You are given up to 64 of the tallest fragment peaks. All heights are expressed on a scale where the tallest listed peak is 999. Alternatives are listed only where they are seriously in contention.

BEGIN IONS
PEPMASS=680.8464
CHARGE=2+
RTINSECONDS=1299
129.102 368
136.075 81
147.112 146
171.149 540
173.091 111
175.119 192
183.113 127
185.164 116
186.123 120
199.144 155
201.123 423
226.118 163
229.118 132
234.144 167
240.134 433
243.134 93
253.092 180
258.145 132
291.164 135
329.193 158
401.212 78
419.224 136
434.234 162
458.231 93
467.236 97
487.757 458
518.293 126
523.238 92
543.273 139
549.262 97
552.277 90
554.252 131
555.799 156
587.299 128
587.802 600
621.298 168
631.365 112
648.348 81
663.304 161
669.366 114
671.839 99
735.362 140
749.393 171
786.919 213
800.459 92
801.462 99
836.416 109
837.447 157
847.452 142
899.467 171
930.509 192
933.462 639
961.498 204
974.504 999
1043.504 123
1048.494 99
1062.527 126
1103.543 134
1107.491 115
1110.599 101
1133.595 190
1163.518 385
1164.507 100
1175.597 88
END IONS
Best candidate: GSLEPQKYEGPR - 0.99
PTMs: none
Elemental formula: C59H93N17O20
Intensity explained: 28%
Bonds covered: 7 of 11
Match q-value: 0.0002
Neutral mass: 1359.678 Da
Stretches of unproven order: G1-L3, P5-Q6, G10-P11
Annotation: 175.12 is y1, 329.19 is y3, 458.23 is y4, 621.30 is y5, 749.39 is y6, 974.50 is y8, 487.76 is y8++, 1103.54 is y9, 552.28 is y9++, 258.15 is b3, 543.27 is y9-H2O++, 240.13 is b3-H2O, 671.84 is prec-H2O++, 136.08 is Imm-Y
Probable co-eluting peptide: EVATNSELVQSGK (2+, m/z 681.35): 147.11 is y1, 229.12 is b2, 291.16 is y3, 419.22 is y4, 518.29 is y5, 847.45 is y8, 961.50 is y9

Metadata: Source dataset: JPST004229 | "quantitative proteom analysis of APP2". The sample analysed here came from Arabidopsis thaliana. For digestion, trypsin was used. Instrument and fragmentation method: Orbitrap Exploris 480, HCD.